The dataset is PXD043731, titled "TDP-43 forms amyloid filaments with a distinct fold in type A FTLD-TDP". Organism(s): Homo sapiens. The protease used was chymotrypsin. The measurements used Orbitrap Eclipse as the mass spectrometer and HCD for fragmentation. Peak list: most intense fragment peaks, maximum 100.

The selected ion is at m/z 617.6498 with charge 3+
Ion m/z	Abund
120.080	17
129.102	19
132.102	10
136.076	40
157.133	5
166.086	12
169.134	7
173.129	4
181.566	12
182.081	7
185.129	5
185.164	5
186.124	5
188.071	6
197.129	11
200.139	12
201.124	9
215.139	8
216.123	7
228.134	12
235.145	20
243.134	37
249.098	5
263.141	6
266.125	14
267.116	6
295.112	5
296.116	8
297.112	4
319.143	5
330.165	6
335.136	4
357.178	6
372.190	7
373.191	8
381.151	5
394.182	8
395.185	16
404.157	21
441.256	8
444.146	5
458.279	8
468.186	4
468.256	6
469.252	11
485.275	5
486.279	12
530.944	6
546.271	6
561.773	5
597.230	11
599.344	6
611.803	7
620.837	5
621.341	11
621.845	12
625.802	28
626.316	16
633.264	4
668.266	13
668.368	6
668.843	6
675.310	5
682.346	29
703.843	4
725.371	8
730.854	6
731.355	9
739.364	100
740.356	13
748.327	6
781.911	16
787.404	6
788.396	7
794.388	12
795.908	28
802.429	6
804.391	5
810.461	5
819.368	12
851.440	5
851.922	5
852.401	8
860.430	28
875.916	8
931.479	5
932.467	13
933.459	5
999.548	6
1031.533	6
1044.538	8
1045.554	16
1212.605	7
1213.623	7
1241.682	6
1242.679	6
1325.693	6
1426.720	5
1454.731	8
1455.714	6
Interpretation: HQDSEAAINRQINLEL
Confidence: 99%
Modified residues: none
Elemental formula: C77H127N25O28
Calculated mass: 1849.9282 Da
Explained intensity: 35%
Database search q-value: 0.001
Protein match: Ferritin heavy chain (FTH1, P02794)
Position in protein: 14-29
Observed mass: 1849.928 Da
Stretches of unproven order: H1-Q2, A7-I8, N9-R10
Matched peaks:
mz,ion
132.102,y1
243.134,y2-H2O
249.098,b2-NH3
266.125,b2
357.178,internal NLE
381.151,b3
468.186,b4
561.773,b10^2
597.230,b5
625.802,b11^2
668.266,b6
682.346,b12^2
730.854,b13-NH3^2
731.355,b13-NH3^2 M+1
739.364,b13^2
787.404,b14-NH3^2
795.908,b14^2
851.922,b15-NH3^2
852.401,b8
860.430,b15^2
999.548,y8